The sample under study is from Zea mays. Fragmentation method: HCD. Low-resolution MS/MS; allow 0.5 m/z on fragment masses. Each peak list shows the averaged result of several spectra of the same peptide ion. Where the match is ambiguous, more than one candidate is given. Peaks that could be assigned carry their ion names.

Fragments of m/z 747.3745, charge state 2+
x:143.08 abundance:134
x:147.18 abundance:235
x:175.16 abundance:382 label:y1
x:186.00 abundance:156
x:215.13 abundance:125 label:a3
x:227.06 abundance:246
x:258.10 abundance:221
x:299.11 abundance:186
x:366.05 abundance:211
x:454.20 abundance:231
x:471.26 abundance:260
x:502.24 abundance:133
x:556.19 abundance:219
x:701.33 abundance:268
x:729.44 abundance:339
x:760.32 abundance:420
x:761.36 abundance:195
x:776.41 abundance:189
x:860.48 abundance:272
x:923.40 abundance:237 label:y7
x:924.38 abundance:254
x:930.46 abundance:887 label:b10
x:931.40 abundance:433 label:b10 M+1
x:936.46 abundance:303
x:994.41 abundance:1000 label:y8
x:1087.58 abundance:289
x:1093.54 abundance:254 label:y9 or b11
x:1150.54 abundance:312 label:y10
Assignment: AGNTGVAVM[Oxidation]LYEPR
Probability correct: 90%
Lower-ranked matches: none close
PTMs: oxidation on M9 | Molecular formula: C64H104N18O21S